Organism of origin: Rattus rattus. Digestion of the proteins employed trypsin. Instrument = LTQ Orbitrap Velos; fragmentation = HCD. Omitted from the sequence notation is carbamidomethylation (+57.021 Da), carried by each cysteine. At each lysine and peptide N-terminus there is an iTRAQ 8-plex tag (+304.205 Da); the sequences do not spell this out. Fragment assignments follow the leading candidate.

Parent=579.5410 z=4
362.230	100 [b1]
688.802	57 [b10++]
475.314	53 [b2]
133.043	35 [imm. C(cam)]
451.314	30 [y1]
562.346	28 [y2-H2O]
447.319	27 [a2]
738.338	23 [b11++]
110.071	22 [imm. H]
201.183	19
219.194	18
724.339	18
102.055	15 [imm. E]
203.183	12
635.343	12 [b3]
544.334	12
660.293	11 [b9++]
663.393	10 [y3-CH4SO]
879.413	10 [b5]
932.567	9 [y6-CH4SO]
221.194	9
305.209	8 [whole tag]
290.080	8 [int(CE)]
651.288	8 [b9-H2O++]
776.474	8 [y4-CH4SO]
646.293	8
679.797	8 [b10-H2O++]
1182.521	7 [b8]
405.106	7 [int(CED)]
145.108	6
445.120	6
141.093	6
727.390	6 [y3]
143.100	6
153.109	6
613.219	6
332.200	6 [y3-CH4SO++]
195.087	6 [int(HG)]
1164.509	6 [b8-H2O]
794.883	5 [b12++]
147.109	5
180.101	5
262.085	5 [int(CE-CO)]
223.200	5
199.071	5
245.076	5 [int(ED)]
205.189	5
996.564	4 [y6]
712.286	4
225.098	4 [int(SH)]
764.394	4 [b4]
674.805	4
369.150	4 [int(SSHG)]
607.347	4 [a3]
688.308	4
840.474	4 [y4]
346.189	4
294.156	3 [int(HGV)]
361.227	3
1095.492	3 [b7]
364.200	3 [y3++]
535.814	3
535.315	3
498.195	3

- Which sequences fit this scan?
  GICEDESSHGVIM[+15.9949]EK
Probability correct: 99%